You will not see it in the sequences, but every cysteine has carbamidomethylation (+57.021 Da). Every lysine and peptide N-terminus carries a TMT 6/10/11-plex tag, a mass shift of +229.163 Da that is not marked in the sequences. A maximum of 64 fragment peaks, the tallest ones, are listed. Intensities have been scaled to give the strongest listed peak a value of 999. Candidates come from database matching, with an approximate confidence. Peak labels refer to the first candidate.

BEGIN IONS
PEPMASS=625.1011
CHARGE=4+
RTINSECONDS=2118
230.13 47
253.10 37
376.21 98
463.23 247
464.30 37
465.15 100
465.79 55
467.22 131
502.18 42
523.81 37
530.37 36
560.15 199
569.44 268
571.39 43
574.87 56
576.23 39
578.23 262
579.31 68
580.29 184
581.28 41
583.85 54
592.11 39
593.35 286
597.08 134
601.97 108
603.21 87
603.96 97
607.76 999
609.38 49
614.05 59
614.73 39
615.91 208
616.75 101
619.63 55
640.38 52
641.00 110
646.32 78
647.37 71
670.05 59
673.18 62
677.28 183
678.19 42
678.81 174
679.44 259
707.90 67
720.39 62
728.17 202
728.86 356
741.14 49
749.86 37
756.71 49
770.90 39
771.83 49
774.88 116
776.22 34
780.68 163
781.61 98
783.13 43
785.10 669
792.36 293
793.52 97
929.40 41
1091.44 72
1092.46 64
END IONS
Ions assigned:
376.21 → y1
463.23 → y2
578.23 → y3
677.28 → y4
792.36 → y5
929.40 → y6
465.15 → y6++
576.23 → b4
467.22 → b5++
580.29 → b7++
615.91 → b8++
728.86 → b10++
785.10 → b11++
569.44 → b12+++
607.76 → b13+++
464.30 → y2 isotope
579.31 → y3 isotope
678.19 → y4 isotope
793.52 → y5 isotope
Likeliest peptide: ATSSKPEAPQLHDVDSK
Confidence: 0.99
PTMs: only the fixed ones
Formula: C100[13C]12H184N25[15N]3O35
Matched intensity: 54%
Bonds covered: 11 of 16
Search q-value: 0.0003
Neutral mass: 2496.375 Da
Residues the ladder does not order: A1-S4, P6-E7, P9-Q10

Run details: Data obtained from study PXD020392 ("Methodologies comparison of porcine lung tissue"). The sample comes from Sus scrofa domesticus. The sample: material: lung tissue; tmt mix: control and hydrogen sulfide inhalation lung samples; fraction: fraction 4. The peptides come from proteins digested with trypsin. For these measurements the instrument was Orbitrap Fusion Lumos and fragmentation was done by CID. Fragment masses are of low resolution, good to about 0.5 m/z.